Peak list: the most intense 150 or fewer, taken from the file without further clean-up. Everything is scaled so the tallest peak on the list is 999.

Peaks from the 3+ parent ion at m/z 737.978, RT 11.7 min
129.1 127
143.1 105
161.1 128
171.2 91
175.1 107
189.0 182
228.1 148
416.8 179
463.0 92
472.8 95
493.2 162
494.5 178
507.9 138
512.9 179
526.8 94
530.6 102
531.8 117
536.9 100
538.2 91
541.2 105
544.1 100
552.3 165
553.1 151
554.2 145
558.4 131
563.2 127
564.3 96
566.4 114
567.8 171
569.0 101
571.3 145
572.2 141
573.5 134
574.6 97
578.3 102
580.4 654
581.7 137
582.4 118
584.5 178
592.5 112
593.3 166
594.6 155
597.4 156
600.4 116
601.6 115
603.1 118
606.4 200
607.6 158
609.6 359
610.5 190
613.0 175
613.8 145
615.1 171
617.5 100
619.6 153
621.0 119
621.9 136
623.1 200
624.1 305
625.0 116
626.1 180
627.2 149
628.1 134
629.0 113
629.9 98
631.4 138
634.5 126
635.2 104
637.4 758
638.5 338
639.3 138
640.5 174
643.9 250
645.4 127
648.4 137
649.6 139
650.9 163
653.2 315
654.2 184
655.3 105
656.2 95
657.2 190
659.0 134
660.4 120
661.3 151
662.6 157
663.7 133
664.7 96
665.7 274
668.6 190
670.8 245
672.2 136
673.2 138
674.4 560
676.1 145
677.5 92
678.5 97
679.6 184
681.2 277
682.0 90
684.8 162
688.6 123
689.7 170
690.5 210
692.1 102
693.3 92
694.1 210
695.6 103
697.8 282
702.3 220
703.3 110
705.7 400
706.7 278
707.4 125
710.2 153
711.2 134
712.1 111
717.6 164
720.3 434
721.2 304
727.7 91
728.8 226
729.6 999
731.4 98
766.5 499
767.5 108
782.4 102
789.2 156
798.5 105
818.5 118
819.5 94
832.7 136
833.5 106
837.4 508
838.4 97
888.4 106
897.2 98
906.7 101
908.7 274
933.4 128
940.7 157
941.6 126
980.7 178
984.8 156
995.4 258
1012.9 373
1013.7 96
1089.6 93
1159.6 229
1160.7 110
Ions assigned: 493.2 is y5+, 580.4 is y6+, 637.4 is y7+, 766.5 is y8+, 837.4 is y9+, 995.4 is y11+, 897.2 is y20++, 940.7 is y21++, 729.6 is b8+, 609.6 is b14++, 653.2 is b15++, 688.6 is b16++, 600.4 is y13++ or b14-H2O++, 638.5 is y7+ M+1, 767.5 is y8+ M+1, 838.4 is y9+ M+1
Candidate sequences: {"TSGSSGDHVGGAGM[Oxidation]SAAEGSGSSSR": "90%"}
Chemical formula: C82H134N30O40S
Monoisotopic mass: 2210.9094 Da
Bond coverage: 10 of 24
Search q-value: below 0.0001
From protein: MSP (Major sperm protein) domain-containing protein (TGME49_318160, A0A125YLG8)
Location: 123-147
Species: Toxoplasma gondii
Stretches of unproven order: T1-S4, G6-H8, V9-M14, G21-R25

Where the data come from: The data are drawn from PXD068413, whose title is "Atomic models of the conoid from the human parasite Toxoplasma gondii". Sample source (organism): Toxoplasma gondii. For digestion, trypsin was used. Instrument | Orbitrap Eclipse. Low-resolution MS/MS; allow 0.5 m/z on fragment masses.